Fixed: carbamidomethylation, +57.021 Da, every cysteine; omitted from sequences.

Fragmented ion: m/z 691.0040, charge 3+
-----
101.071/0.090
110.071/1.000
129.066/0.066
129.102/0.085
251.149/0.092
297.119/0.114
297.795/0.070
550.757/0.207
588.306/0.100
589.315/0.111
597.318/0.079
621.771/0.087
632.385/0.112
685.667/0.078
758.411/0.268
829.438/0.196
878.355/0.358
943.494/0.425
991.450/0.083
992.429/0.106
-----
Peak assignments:
588.31: y_5
758.41: y_7 +GL
829.44: y_8 +A
943.49: y_9 +N
597.32: y_11++ +LH
297.12: b_3 +[Gln->pyro-Glu]-QGQ
878.36: b_8
991.45: b_9 +L
621.77: b_11++ +HN
129.07: int AG
251.15: int HL
101.07: Q immonium
110.07: H immonium
Putative peptide: [Gln->pyro-Glu]-QGQTDHLDLHNAGLEVQGR
Confidence: 0.90
Alternative assignments: none found
Elemental formula: C86H135N29O31
Monoisotopic mass: 2069.9879 Da
Precursor mass error: +1.1 ppm
Matched intensity: 79%
Order not fixed by the main ion series: Q1-Q3, T4-D8, G13-L14, E15-R19

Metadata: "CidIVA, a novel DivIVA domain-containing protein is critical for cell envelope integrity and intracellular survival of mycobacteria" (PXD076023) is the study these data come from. Conditions of this sample: organism: Mycobacterium smegmatis; material: cell lysate immunoprecipitate; treatment: anti-FLAG pull-down; time: 12 h growth. Peptides were generated by digestion with trypsin. MS instrument: orbitrap | fragmentation: HCD.